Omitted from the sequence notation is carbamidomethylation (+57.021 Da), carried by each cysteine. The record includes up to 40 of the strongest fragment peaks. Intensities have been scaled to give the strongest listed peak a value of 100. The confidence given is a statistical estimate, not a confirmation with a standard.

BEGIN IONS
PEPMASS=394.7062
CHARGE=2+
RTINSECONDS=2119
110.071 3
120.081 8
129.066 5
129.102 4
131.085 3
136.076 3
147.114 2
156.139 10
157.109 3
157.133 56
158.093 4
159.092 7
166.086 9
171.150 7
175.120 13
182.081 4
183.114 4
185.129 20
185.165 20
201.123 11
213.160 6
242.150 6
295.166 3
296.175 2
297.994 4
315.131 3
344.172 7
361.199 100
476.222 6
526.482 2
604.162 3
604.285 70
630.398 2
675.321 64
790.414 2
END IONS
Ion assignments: 175.120 [y1]; 361.199 [y2]; 476.222 [y3]; 604.285 [y5]; 675.321 [y6]; 185.129 [b2]; 242.150 [b3]; 157.109 [y1-H2O]; 158.093 [y1-NH3]; 344.172 [y2-NH3]; 157.133 [a2]; 129.066 [AG internal]; 315.131 [AGAD internal]; 159.092 [W immonium]
Best candidate: LAGADWR
Confidence: almost certain
Lower-ranked matches: none in contention
Precursor error: +0.2 ppm | Species: Homo sapiens

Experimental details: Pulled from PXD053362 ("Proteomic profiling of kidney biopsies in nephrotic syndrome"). Species sampled: Homo sapiens. Experimental condition: material: laser-microdissected kidney biopsy tissue (FFPE); clinical group: idiopathic nephrotic syndrome. Proteolysis: trypsin. These are HCD spectra acquired on Orbitrap Exploris 480.